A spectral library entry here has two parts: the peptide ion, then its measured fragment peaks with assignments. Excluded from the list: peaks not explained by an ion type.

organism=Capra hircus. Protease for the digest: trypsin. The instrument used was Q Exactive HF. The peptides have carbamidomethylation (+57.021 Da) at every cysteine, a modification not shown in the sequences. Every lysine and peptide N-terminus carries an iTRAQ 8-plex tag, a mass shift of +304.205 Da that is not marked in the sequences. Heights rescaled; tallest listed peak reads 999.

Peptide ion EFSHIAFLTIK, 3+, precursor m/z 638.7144
	110.071 [999] (H immonium)
	219.114 [33] (internal AF)
	305.209 [44] (intact tag)
	394.202 [186] (b4-H2O^2)
	403.209 [483] (b4^2)
	434.251 [214] (b1)
	451.312 [238] (y1)
	459.754 [143] (b5^2)
	495.273 [138] (b6^2)
	553.328 [35] (a2)
	564.399 [87] (y2)
	581.324 [121] (b2)
	640.359 [49] (a3)
	650.338 [231] (b3-H2O)
	665.446 [107] (y3)
	668.352 [432] (b3)
	778.540 [31] (y4)
	787.401 [70] (b4-H2O)
	805.412 [176] (b4)
Estimated confidence: confident, 99%

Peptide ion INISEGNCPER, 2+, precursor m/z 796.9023
	112.087 [98] (R-NH3 immonium)
	133.043 [85] (C(cam) immonium)
	158.093 [70] (y1-NH3)
	175.119 [601] (y1)
	200.141 [71] (internal NI-CO)
	227.103 [132] (internal PE)
	228.134 [97] (internal NI)
	384.188 [545] (y3-NH3)
	388.146 [61] (internal SEGN)
	390.299 [152] (a1)
	401.215 [277] (y3)
	418.293 [510] (b1)
	504.340 [63] (a2)
	532.336 [487] (b2)
	544.219 [154] (y4-NH3)
	561.246 [115] (y4)
	617.422 [85] (a3)
	645.422 [129] (b3)
	658.262 [97] (y5-NH3)
	675.295 [59] (y5)
	715.275 [63] (y6-NH3)
	732.310 [622] (y6)
	861.339 [183] (y7)
	948.384 [623] (y8)
	1032.557 [74] (b7)
	1061.472 [338] (y9)
	1158.483 [249] (y10-NH3)
	1175.512 [999] (y10)
Estimated confidence: confident, 99%